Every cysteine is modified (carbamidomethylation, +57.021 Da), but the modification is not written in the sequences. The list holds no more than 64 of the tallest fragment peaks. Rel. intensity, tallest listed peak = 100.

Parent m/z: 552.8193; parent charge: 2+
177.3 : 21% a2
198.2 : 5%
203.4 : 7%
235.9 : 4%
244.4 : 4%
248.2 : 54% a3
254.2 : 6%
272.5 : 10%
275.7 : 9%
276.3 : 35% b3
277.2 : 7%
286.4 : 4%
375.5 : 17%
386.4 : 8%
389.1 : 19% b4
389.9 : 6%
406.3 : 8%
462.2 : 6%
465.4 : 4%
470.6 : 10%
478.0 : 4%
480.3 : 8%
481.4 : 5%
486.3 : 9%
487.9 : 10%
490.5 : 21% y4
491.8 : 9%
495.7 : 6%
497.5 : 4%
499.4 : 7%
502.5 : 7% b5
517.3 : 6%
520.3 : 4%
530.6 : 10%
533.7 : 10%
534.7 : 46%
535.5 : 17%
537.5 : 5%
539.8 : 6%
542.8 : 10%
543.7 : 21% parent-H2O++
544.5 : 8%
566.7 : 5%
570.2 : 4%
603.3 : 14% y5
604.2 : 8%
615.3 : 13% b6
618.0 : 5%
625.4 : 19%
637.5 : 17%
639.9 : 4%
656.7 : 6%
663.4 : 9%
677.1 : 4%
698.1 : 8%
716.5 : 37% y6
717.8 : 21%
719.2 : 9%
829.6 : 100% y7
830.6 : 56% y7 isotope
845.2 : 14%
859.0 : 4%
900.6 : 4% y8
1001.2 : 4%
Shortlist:
1. GFALLLDN[+0.9840]LK [99%]
Explained intensity: 48% | Bond coverage: 5 of 9 | Precursor neutral mass: 1103.624 Da | Order not shown by the fragments: G1-F2, D7-K10

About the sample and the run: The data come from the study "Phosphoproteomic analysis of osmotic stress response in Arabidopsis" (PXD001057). Derived from Arabidopsis thaliana. The sample: strain: Columbia-0; genotype: wild type; time: 10 d growth, 5 min treatment; medium: modified Murashige and Skoog liquid medium with 1% sucrose; extract: soluble fraction, phosphopeptides enriched by TiO2; fraction: SCX fraction 7. Instrument = LTQ Orbitrap. Fragment masses are of low resolution, good to about 0.5 m/z.